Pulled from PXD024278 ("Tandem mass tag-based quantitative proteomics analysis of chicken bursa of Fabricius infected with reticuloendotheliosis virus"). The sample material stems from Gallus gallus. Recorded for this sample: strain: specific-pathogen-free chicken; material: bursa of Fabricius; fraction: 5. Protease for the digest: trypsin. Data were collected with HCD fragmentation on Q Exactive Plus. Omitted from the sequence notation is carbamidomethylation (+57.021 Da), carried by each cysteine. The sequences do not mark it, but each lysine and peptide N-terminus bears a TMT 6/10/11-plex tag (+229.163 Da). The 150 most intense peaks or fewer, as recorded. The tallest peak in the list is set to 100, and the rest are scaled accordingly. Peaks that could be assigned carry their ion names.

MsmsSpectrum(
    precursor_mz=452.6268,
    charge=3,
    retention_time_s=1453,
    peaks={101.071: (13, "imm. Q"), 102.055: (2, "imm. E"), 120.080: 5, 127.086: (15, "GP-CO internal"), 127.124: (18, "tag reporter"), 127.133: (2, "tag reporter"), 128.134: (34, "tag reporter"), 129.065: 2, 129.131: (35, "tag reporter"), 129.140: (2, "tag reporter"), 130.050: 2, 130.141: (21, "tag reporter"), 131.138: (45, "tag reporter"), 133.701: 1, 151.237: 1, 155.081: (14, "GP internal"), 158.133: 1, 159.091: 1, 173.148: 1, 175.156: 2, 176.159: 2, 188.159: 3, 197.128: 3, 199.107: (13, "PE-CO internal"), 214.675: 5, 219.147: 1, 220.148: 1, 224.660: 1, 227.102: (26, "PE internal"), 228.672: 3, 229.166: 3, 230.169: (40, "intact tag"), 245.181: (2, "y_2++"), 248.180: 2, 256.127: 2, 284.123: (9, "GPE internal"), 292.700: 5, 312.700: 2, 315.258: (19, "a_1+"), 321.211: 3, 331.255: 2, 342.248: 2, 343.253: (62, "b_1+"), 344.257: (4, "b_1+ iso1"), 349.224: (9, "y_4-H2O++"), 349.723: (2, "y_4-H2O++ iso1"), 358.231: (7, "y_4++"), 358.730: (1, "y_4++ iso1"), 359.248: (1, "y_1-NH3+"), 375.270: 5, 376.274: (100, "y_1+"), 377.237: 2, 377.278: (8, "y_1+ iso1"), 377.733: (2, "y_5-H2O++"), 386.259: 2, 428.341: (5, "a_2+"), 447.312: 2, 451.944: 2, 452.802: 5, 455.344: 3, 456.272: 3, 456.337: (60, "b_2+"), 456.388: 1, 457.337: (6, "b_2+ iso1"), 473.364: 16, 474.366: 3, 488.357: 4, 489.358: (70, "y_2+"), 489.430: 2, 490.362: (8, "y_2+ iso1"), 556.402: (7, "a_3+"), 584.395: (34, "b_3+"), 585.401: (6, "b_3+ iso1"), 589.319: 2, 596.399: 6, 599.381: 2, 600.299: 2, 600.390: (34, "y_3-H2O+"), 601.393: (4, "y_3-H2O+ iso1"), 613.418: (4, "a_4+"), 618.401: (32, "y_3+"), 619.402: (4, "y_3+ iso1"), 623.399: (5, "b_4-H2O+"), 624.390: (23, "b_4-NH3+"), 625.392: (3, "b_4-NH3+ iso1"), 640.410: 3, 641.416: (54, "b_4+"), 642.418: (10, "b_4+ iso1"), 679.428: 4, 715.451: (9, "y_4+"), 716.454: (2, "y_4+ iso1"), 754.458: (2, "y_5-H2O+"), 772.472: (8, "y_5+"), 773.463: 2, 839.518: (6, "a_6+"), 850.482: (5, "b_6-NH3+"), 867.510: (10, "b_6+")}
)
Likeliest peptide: IIQGPEIK
Conf.: almost certain
Mods: only the fixed ones; Calculated mass: 1354.8590 Da; Order not shown by the fragments: none